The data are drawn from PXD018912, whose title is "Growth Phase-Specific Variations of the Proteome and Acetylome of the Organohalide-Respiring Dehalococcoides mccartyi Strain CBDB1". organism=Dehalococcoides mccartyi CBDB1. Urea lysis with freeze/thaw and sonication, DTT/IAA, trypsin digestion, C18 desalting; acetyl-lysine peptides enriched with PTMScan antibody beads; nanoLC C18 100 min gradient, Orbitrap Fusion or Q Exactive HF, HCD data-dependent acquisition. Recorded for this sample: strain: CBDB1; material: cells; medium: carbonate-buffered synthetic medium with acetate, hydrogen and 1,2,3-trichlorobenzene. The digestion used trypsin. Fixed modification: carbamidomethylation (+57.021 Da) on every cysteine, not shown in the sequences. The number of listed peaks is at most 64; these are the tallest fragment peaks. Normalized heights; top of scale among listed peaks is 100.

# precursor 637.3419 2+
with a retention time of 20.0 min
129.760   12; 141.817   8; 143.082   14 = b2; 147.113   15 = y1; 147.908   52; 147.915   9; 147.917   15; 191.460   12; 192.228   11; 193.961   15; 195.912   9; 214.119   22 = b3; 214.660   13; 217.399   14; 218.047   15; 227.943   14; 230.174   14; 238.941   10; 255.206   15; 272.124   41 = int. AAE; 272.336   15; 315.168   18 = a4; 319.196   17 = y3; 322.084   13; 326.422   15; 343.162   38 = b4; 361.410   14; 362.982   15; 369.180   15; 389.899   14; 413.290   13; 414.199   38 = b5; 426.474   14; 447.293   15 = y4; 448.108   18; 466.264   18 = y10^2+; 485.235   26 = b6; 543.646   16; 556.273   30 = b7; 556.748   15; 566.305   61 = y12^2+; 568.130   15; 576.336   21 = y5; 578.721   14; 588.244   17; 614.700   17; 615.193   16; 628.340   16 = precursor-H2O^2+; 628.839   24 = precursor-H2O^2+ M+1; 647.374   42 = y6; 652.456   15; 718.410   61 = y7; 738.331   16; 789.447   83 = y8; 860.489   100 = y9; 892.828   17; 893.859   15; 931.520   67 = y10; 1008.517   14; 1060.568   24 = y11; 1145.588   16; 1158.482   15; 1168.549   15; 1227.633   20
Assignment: AAAEAAAAAEKTAK
Probability: 0.99
PTMs: none; Chemical formula: C53H92N16O20; Monoisotopic mass: 1272.6674 Da; Precursor mass error: +1.5 ppm; Explained intensity: 55%; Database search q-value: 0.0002; Protein: Methyl-accepting transducer domain-containing protein (cbdbA727, A0A916NZ72); Measured neutral mass: 1272.669 Da; Order not shown by the fragments: T12-A13